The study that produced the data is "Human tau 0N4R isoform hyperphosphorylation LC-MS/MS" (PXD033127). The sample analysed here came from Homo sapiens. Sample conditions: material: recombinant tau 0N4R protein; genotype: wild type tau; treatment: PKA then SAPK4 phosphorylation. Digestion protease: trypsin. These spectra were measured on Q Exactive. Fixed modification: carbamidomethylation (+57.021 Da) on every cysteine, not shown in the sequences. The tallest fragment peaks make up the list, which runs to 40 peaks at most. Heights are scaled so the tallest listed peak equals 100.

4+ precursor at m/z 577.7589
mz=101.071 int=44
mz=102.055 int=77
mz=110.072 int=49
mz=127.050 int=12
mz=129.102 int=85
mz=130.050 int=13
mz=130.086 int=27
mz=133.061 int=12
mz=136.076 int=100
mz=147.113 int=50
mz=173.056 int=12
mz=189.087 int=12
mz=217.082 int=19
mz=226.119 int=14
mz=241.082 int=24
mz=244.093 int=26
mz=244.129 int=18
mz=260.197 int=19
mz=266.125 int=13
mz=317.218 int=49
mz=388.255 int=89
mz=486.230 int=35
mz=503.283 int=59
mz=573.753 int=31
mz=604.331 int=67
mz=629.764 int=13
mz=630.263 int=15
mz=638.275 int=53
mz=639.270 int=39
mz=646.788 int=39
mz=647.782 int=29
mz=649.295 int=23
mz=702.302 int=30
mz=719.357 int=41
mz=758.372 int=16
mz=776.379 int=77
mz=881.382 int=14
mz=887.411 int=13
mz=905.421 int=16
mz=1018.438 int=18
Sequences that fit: no peptide assigned
Measured neutral mass: 2307.006 Da